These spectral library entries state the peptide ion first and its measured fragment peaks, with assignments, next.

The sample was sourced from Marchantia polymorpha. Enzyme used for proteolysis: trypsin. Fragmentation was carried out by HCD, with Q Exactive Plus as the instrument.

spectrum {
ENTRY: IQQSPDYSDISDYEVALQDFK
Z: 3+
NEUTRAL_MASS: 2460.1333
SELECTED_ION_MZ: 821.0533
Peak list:
101.071  114 immonium Q
102.055  68 immonium E
120.081  173 immonium F
129.102  106 y1-H2O
130.065  41
130.086  82 y1-NH3
131.118  82
136.075  1000 immonium Y
143.080  46
147.113  203 y1
159.091  54
171.112  52 internal VA
175.119  66
183.112  43 internal IS-H2O
185.128  43 internal AL
201.123  151 internal IS
203.066  82 internal SD
213.086  81 internal PD
216.097  63 internal QS
225.123  83 b2-NH3
229.118  67 internal DI
242.149  367 b2
243.132  37
244.092  60 internal QD
244.164  46
246.155  40
251.103  177 internal YS
257.123  58 internal QQ
265.117  46 internal YE-CO
272.123  45
279.097  65 internal DY
279.133  62
293.112  218 internal YE
294.181  288 y2
316.148  76 internal SDI
356.216  92
357.176  59 internal LQD
366.127  89 internal DYS
370.208  128 b3
392.180  51 y3-NH3
408.138  75 internal DYE
409.207  273 y3
410.205  41
416.693  37
439.226  69 b4-H2O
451.214  39
457.239  246 b4
465.212  36
495.173  129 internal SDYE
500.203  51
508.719  37
518.213  38
519.253  88 y4-H2O
520.238  113 y4-NH3
537.264  281 y4
560.192  56
578.206  231 internal PDYSD
594.239  64
650.351  455 y5
665.245  96
669.320  164 b6
670.313  35
681.266  37
683.768  38
691.292  71 internal PDYSDI
701.354  76
704.342  38
721.387  744 y6
778.333  71
793.298  43
804.413  53
810.314  62
814.362  57
832.383  160 b7
837.441  88
893.347  74
906.404  52
907.391  40
919.410  49 b8
931.471  41
932.469  58 y8-NH3
949.497  388 y8
950.523  134
1016.417  47
1017.396  40
1034.439  384 b9
1056.405  43
1059.460  52
1100.587  39
1112.554  257 y9
1128.604  66
1129.514  51 b10-H2O
1147.514  113 b10
1185.458  52
1227.586  165 y10
1228.574  67
1296.597  37 y11-H2O
1314.617  344 y11
1349.575  205 b12
1896.716  38
}
Confidence: 0.99

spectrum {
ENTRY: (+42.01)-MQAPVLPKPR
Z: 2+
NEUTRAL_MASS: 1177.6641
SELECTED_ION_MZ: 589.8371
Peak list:
101.071  269 immonium Q
102.055  34
104.053  33 immonium M
115.087  40
120.081  105
129.102  198
130.086  95
136.075  274
141.066  84
141.102  40
143.118  40
145.097  40
146.063  95 a1
147.113  222
155.081  34
157.133  88
159.077  104
159.092  54
169.097  47
169.134  54
172.108  37
174.058  250 b1
175.119  81 y1
183.113  76
185.129  64
185.165  41
187.071  142
187.108  41
187.144  49
197.128  109
200.103  52
200.139  47
201.123  105
210.026  38
211.107  45
213.087  31
214.119  38
215.139  41
228.134  35
229.118  129
240.133  38
246.182  34
248.161  38
249.159  112
256.129  237
256.164  58
260.196  109
272.172  48 y2
274.142  96
279.134  89
302.116  710 b2
302.152  33
303.203  80
310.212  45 internal PVL
312.155  45
330.129  76
330.167  122
331.198  31
360.198  130
361.244  121
373.154  147 b3
403.200  32
403.765  332 y7(2+)
425.235  40
432.245  31
433.247  57
439.285  111 y8(2+)
443.220  39
475.225  110
476.279  33
490.259  40
494.308  73
494.805  99 y9-NH3(2+)
497.320  300 y4
518.271  57
571.336  71
610.404  82 y5
618.326  32
619.329  65
659.346  142
663.347  120
690.361  57
691.370  77
709.473  67 y6
761.403  74 b7-H2O
762.409  98
763.401  85
806.410  155
806.526  1000 y7
810.371  47
876.421  93
877.408  130
877.576  190
878.428  261
902.484  96
905.485  100
930.502  41
990.517  33
991.514  59
1065.543  37
}
Confidence: 0.99

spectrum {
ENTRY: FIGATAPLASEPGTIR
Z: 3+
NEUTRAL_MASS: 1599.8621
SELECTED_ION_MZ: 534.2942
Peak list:
101.071  26
102.055  119 immonium E
104.053  18
104.071  23
120.081  198 immonium F
129.102  68
130.086  33
136.075  32
141.066  23
143.118  22
147.112  60
155.081  17
157.133  17
159.078  18
159.091  140
167.055  23
169.097  18
170.060  26
171.076  135
175.119  104 y1
181.061  17
183.149  61
185.128  24
189.087  23
197.128  75
199.071  43
201.122  20
211.143  46
212.103  58 internal GAT-H2O
215.138  153
217.081  31
219.080  143
226.044  19
227.138  22
230.114  27 internal GAT
233.164  234 a2
238.118  19
239.094  39
243.133  37
244.092  18
244.165  25
247.073  28
260.196  28
261.159  66 b2
272.166  148 y5(2+)
282.181  26 internal APL
283.139  39
301.151  19 internal GATA
318.181  17 b3
329.682  40
351.201  48
352.210  32
353.215  85 internal APLA
363.729  68
364.230  111
364.719  32
371.230  19
375.132  23
394.220  19
402.189  83
412.255  280
412.756  1000
412.813  23
430.210  23
446.274  73 y4
448.218  28
484.250  88
503.279  49
511.783  23 y10-H2O(2+)
516.301  76
520.787  49 y10(2+)
526.297  18 y5-NH3
530.328  38
543.326  534 y5
561.300  92 b6
573.297  39
629.392  17
630.397  20
634.320  91
640.342  20 b7-H2O
658.353  17 b7
670.339  24
672.367  31 y6
726.449  101
727.453  187
728.440  72
753.429  29 b8-H2O
757.423  18
759.399  109 y7
769.327  18
771.437  31 b8
812.424  20 y8-H2O
820.401  117
823.493  38
824.504  176
830.434  122 y8
936.550  27
943.509  26 y9
1022.559  22 y10-H2O
1040.570  71 y10
}
Confidence: 0.99

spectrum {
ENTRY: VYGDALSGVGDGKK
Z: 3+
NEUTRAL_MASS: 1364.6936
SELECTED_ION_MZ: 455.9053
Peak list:
101.071  45
101.108  46 immonium K
110.072  41
117.066  93
119.049  36
120.081  228
122.081  51
127.050  38
129.066  51
129.102  353 y1-H2O
130.086  109 y1-NH3
136.076  1000 immonium Y
143.118  391
143.128  32
145.061  108
147.113  227 y1
155.118  96
157.133  60
158.092  36
169.061  49
169.133  67
171.113  166
173.128  236
175.119  187
183.113  89
185.128  40
185.164  32
186.087  78
186.124  61
193.095  32
197.127  32
201.123  88
207.112  45
212.102  32
213.160  34
214.082  48
215.139  39
217.137  60
219.148  56
221.092  49
226.154  106
235.144  433 a2
242.150  72
244.093  211 internal GDA
244.165  799
249.124  54
258.146  49 internal LSG
263.138  103 b2
265.117  45
270.180  46
272.172  159
277.117  38
283.145  38
283.176  288
302.177  40 y6(2+)
311.173  103
329.181  41 internal ALSG
332.229  84 y3
336.118  101 internal YGD
340.163  45
355.701  32
359.190  34
370.672  49
374.205  37 y8(2+)
388.230  90
407.156  102 internal YGDA
421.064  42
438.081  38
439.073  62
448.231  72
466.266  34 y10(2+)
471.291  41
474.803  31
475.214  32
478.232  33 a5
487.298  231
504.277  224 y5
506.226  42 b5
541.310  66
552.286  94 y12(2+)
577.278  124
600.298  32
600.384  407
603.346  55 y6
633.813  50 y13(2+)
634.327  50
640.374  37
647.318  51
648.309  37
660.367  218 y7
664.329  41
699.449  39
710.329  101
727.406  63
729.388  33 y8-H2O
739.326  93
740.334  456
747.397  501 y8
860.477  66 y9
861.494  31
}
Confidence: 0.99

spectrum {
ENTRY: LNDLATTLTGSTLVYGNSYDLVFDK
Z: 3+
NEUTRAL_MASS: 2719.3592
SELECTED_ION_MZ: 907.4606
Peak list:
101.071  50
120.081  120 immonium F
129.102  89 y1-H2O
130.086  62 y1-NH3
136.075  826 immonium Y
147.113  198 y1
153.066  57
175.118  54
183.113  69
185.164  48 internal LV-CO
187.144  69 internal TL-CO
201.123  63 internal DL-CO
210.087  47
211.107  46 b2-NH3
213.159  49 internal LV
215.138  85 internal TL
221.091  53 internal YG
228.097  85
228.134  227 b2
229.117  75 internal DL
235.144  99
262.139  311 y2
300.154  47 internal DLA
311.134  80
326.134  48 b3-NH3
335.134  61 internal YGN
343.160  575 b3
392.179  48 y3-NH3
409.207  709 y3
411.222  65
414.196  141 internal NDLA
428.250  73 a4
438.231  45 b4-H2O
442.226  77
456.243  138 b4
460.241  62
491.762  125
508.275  286 y4
525.265  93
527.281  158 b5
576.797  162
585.803  136
603.308  48
610.316  71 b6-H2O
621.359  227 y5
626.307  54
628.330  115 b6
633.837  55
642.343  133
652.293  62 y11-NH3(2+)
656.356  60
660.802  73 y11(2+)
661.312  49
693.350  62
694.345  65
697.350  47
700.254  64
711.367  158 b7-H2O
712.351  51 b7-NH3
716.380  46
718.389  45
729.383  93
732.324  60
736.383  206 y6
739.398  57
749.339  63
773.419  128
806.437  73
807.421  65
824.448  115 b8-H2O
825.436  75 b8-NH3
842.455  116 b8
886.494  46
895.377  78
899.450  244 y7
912.414  73
925.478  81
943.500  64 b9
982.521  54 b10-H2O
986.483  249 y8
1000.538  80
1069.534  91
1100.523  286 y9
1134.562  47
1140.512  134 y10-NH3
1152.591  254
1157.544  1000 y10
1159.533  64
1170.594  171 b12-H2O
1171.577  65 b12-NH3
1265.653  65
1283.686  97 b13-H2O
1284.670  47 b13-NH3
1303.590  127 y11-NH3
1304.567  73
1320.607  974 y11
1382.742  47 b14-H2O
1402.627  59
1419.675  342 y12
1532.730  62
}
Confidence: 0.99

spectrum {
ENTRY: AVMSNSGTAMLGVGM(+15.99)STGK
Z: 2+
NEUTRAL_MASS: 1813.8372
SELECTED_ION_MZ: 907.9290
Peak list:
101.071  120
104.053  335 immonium M
118.640  58
127.518  51
128.070  106
129.102  173 y1-H2O
136.075  71
138.863  56
140.647  63
141.235  63
143.117  378 a2
147.112  152 y1
171.112  540 b2
178.051  71
183.111  79
200.138  168
202.081  91 internal SN
204.133  207 y2
205.364  63
210.024  68
219.079  98 internal MS
228.133  132
257.130  153
289.639  62
302.152  157 b3
305.181  129 y3
315.110  75 internal MSN-H2O
333.121  103 internal MSN
348.043  68
356.190  72
389.182  129 b4
392.213  194 y4
414.153  68
440.206  53
499.192  79
532.268  214 y6-CH4SO
539.247  78 y5
551.544  67
572.248  122 b6-H2O
590.256  82 b6
596.270  554 y6
670.806  75
675.302  67
688.356  273 y8-CH4SO
695.332  158 y7
723.350  78
730.307  82 b8-H2O
748.342  76
752.358  1000 y8
801.450  107
802.339  76 b9-NH3
814.355  68 y17-NH3(2+)
826.879  92
865.437  443 y9
890.404  100
899.420  153 p-NH3(2+)
932.485  121 y10-CH4SO
996.481  409 y10
1003.527  148
1066.095  77
1067.523  360 y11
1067.773  56
1068.510  210
1161.584  134 y13-CH4SO
1168.557  160 y12
1225.596  332 y13
1226.581  161
1248.607  87
1294.582  82
1312.611  278 y14
1426.634  112
1436.657  75
1493.135  70
1513.677  120 y16
1514.648  76
}
Confidence: 0.99